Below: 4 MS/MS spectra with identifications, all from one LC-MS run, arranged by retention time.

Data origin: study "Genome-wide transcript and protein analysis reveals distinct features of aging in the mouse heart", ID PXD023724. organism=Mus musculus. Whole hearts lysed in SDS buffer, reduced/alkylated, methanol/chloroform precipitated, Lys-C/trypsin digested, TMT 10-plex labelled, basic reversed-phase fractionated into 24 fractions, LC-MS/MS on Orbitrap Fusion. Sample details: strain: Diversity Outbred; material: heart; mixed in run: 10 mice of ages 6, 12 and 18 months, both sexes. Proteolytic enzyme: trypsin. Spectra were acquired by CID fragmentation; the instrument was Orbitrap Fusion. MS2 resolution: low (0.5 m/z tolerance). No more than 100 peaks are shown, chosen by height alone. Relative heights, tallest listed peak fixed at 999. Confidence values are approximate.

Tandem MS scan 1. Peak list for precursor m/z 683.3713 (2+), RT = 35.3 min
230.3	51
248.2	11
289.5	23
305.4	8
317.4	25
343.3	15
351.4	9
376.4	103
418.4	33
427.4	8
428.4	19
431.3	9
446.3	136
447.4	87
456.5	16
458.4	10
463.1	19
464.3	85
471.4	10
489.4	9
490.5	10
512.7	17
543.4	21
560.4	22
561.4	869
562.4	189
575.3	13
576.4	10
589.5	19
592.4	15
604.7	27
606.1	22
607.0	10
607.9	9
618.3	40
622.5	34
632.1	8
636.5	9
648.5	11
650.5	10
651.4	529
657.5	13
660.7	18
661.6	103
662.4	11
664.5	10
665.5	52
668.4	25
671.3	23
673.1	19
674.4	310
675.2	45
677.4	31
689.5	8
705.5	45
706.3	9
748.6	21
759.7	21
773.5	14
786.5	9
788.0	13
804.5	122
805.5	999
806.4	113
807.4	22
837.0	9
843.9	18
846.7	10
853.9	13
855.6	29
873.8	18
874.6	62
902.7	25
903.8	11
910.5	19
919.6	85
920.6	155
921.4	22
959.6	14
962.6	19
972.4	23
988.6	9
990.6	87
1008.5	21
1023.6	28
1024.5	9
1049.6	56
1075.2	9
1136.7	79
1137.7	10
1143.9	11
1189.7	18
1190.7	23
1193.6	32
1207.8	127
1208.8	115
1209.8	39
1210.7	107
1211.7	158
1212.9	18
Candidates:
1) (+229.16)-SEN(+0.98)GSVWK(+229.16) [99%]
Matched intensity: 57%
What each peak is: b1 317.4, y1 376.4, a2 418.4, b2 446.3, b3-H2O 543.4, b3 561.4, y2 562.4, b4 618.3, y3 661.6, y3+i 662.4, parent-H2O^2 674.4, a5 677.4, b5 705.5, b5+i 706.3, y4 748.6, b6 804.5, y5 805.5, y5+i 806.4, y6-H2O 902.7, y6-H2O+i 903.8, y6 920.6, b7 990.6, y7 1049.6

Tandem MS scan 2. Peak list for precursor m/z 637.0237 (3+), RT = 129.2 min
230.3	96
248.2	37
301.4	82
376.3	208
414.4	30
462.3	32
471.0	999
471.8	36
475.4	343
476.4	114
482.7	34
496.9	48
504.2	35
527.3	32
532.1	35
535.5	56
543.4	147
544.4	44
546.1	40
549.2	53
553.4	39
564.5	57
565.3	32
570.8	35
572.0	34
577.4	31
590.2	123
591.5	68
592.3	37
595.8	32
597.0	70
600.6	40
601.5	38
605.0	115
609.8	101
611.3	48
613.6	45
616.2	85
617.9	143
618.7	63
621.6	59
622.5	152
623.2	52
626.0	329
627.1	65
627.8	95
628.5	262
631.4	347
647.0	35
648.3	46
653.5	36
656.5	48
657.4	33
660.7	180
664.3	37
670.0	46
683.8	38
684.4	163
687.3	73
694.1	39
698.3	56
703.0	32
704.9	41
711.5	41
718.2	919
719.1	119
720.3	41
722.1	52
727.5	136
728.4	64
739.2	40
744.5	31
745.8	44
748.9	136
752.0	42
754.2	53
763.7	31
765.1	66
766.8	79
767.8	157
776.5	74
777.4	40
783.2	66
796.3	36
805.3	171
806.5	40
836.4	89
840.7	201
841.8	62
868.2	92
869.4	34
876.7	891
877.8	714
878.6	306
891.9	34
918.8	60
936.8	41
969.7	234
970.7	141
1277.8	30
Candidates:
1) (+229.16)-ALELAIEAGAEDVK(+229.16) plus a sodium ion in place of a proton (+21.982 Da), site not determined [90%]
What each peak is: y1 376.3, b2 414.4, y7^2 471.0, y2 475.4, y2+i 476.4, y8^2 535.5, b3 543.4, b3+i 544.4, y10^2 627.8, a4 628.5, parent-H2O^3 631.4, b4 656.5, b11^2 660.7, b12^2 718.2, b5 727.5, b5+i 728.4, y12^2 748.9, b13^2 767.8, y13^2 805.3, b6 840.7, b6+i 841.8, b7 969.7, b7+i 970.7

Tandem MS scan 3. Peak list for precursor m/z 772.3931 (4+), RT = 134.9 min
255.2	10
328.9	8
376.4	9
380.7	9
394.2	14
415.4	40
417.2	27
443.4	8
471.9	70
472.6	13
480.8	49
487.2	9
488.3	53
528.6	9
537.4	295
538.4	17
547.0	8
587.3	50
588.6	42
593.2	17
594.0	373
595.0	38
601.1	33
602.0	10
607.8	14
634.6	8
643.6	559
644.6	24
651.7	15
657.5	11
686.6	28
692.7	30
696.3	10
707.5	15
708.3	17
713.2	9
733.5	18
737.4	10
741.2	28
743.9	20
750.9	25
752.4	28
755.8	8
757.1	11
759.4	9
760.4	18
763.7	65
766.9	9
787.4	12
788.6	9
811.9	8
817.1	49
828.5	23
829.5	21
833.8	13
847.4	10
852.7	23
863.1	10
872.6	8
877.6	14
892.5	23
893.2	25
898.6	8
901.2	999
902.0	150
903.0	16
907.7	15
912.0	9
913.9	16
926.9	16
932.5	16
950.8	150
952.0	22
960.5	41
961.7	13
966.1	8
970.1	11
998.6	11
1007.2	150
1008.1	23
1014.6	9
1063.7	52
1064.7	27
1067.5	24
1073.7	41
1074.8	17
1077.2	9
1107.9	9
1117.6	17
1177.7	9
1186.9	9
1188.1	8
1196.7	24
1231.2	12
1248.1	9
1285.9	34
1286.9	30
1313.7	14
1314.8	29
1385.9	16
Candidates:
1) (+229.16)-EDGTQSLIIVPASPSDSGEWTVVAQNR via the M+1 peak [99%]
Matched intensity: 66%
What each peak is: y3 417.2, y4 488.3, b8^2 537.4, y5 587.3, b9^2 594.0, b10^2 643.6, y6 686.6, y15^2 817.1, y16^2 852.7, y17^2 901.2, y18^2 950.8, b7 960.5, y19^2 1007.2, y20^2 1063.7, b8 1073.7, b8+i 1074.8, b10 1285.9, b10+i 1286.9

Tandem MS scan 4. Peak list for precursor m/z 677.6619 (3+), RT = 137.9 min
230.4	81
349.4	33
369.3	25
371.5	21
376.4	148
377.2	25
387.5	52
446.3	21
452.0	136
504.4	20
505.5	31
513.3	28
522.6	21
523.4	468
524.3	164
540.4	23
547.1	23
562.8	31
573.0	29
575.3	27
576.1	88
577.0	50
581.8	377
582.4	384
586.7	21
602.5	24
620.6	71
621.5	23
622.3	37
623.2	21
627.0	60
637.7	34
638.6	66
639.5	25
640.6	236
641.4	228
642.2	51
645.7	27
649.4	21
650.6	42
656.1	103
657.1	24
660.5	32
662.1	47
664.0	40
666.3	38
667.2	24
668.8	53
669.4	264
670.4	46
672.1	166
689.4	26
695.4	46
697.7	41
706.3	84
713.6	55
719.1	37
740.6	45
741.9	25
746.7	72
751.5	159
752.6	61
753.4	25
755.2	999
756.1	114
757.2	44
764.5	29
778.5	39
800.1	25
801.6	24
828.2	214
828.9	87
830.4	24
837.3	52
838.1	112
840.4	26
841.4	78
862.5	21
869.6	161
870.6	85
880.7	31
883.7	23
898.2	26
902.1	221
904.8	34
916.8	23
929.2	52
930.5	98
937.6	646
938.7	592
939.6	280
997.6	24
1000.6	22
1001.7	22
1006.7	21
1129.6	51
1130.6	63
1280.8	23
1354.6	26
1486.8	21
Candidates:
1) (+229.16)-FYEAEMEELDFK(+229.16) with a sodium ion in place of a proton (+21.982 Da); the site is not settled [90%]
What each peak is: y1 376.4, y5^2 452.0, y2 523.4, y2+i 524.3, b2 540.4, y7^2 581.8, y3 638.6, y3+i 639.5, b8^2 640.6, b3 669.4, b3+i 670.4, parent-H2O^3 672.1, y4 751.5, y4+i 752.6, b10^2 755.2, y11^2 or b11^2 828.2, b5 869.6, b5+i 870.6, b6 1000.6, b7 1129.6